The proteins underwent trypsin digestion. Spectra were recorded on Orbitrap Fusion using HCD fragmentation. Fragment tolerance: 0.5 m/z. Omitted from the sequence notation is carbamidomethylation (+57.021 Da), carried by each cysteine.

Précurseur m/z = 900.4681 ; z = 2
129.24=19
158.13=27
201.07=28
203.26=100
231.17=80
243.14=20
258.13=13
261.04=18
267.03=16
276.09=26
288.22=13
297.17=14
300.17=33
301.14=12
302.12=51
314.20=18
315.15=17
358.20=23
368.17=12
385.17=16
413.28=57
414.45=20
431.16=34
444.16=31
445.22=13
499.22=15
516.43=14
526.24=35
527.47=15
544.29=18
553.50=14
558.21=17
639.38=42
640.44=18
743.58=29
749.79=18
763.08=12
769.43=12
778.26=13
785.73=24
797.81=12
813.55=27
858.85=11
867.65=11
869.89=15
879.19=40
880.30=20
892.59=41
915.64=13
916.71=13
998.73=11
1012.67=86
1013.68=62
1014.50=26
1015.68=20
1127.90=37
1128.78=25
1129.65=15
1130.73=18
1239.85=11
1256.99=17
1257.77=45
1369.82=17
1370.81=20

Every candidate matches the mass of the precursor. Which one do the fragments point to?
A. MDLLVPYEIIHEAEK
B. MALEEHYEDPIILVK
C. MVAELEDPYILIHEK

C = MVAELEDPYILIHEK.

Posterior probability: 0.99
Peaks accounted for: y2 at 276.09, y3 at 413.28, y4 at 526.24, y5 at 639.38, y7 at 915.64, y8 at 1012.67, y9 at 1127.90, y11 at 1369.82, y13^2 at 785.73, b2 at 231.17, b3 at 302.12, b4 at 431.16, b5 at 544.29, b13^2 at 763.08, y1-18 at 129.24, y2-18 at 258.13, a2 at 203.26, a5 at 516.43, y3+i at 414.45, y5+i at 640.44, y8+i at 1013.68, y9+i at 1128.78